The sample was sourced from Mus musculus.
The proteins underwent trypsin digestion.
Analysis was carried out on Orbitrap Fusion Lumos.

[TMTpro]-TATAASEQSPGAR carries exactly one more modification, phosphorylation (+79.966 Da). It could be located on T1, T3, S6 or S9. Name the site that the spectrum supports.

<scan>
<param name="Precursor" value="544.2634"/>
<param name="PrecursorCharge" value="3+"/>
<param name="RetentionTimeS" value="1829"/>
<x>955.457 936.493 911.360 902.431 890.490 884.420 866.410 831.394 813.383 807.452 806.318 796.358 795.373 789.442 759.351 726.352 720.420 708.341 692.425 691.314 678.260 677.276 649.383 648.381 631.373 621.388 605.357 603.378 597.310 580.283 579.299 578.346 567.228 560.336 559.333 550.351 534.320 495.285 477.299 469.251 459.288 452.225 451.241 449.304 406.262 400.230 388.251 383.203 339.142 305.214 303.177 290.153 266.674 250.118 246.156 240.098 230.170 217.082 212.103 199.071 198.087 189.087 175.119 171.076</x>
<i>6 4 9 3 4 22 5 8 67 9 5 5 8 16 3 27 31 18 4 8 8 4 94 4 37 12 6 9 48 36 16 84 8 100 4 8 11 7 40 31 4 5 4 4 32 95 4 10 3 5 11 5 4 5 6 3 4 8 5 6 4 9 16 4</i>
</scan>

Modified at S9: [TMTpro]-TATAASEQS[Phospho]PGAR. y(5) at 567.228, b(6) at 807.452 and b(7) at 936.493 can be matched with the modification on S9, but not with it on S6. Judged by b(3) at 578.346, b(4) at 649.383 and b(5) at 720.420, the fit is to S9 and not to T3. The assignment to S9 agrees with b(2) at 477.299, b(3) at 578.346 and b(4) at 649.383, while the assignment to T1 does not.

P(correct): 0.99
Peak annotations: 175.12 (y(1)); 246.16 (y(2)); 303.18 (y(3)); 400.23 (y(4)); 567.23 (y(5)); 911.36 (y(8)); 406.26 (b(1)); 477.30 (b(2)); 578.35 (b(3)); 649.38 (b(4)); 720.42 (b(5)); 807.45 (b(6)); 936.49 (b(7)); 383.20 (y(4)-NH3); 469.25 (y(5)-H3PO4); 597.31 (y(6)-H3PO4); 677.28 (y(6)-H2O); 678.26 (y(6)-NH3); 339.14 (y(6)-H2O^2); 726.35 (y(7)-H3PO4); 806.32 (y(7)-H2O); 813.38 (y(8)-H3PO4); 884.42 (y(9)-H3PO4); 955.46 (y(10)-H3PO4); 459.29 (b(2)-H2O); 560.34 (b(3)-H2O); 631.37 (b(4)-H2O); 789.44 (b(6)-H2O); 449.30 (a(2)); 550.35 (a(3)); 621.39 (a(4)); 692.43 (a(5)); 189.09 (SE-CO internal); 199.07 (SE-H2O internal); 217.08 (SE internal); 305.21 (whole tag)